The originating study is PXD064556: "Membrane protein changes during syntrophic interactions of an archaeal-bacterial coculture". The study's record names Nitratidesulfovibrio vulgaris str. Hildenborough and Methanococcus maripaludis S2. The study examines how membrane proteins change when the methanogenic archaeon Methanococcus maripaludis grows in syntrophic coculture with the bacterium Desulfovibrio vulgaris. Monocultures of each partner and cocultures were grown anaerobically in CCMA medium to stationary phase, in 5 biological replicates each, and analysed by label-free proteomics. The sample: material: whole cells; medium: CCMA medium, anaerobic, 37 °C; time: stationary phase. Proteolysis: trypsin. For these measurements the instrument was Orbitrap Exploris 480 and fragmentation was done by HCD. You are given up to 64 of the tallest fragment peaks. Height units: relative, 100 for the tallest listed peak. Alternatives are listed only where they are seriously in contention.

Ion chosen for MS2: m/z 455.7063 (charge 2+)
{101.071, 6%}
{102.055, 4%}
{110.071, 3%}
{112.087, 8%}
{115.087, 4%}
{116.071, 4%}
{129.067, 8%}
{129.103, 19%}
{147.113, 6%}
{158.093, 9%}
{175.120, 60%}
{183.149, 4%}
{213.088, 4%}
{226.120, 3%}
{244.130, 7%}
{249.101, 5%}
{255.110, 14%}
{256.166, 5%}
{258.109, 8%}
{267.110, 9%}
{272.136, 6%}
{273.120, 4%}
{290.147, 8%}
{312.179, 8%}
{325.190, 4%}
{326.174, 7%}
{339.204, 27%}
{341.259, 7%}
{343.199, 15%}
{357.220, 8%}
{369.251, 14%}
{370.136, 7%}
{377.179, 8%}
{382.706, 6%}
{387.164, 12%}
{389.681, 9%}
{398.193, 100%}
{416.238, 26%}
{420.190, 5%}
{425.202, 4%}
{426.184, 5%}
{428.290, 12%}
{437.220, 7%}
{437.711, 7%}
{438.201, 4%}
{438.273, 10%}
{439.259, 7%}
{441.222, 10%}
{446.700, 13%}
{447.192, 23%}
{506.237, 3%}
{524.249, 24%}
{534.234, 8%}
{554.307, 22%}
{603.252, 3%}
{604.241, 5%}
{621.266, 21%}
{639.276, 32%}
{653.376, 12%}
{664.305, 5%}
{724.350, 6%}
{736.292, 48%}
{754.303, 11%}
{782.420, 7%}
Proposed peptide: DRDFSDR [firm, 99%]
Modifications: none
Chemical formula: C36H55N13O15
Monoisotopic mass: 909.3941 Da
Intensity explained: 55%
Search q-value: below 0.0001
From protein: diguanylate cyclase (DVU_1786, Q72B52)
Residues: 72-78
Protein's organism: Nitratidesulfovibrio vulgaris
Peak assignments:
  112.087 immonium R-NH3
  158.093 y1-NH3+
  175.120 y1+
  255.110 b2-NH3+
  272.136 b2+
  273.120 y2-NH3+
  290.147 y2+
  370.136 b3-NH3+
  377.179 y3+
  387.164 b3+
  389.681 y6-NH3++
  398.193 y6++
  446.700 precursor-H2O++
  447.192 precursor-NH3++
  506.237 y4-H2O+
  524.249 y4+
  534.234 b4+
  603.252 b5-H2O+
  604.241 b5-NH3+
  621.266 b5+
  639.276 y5+
  736.292 b6+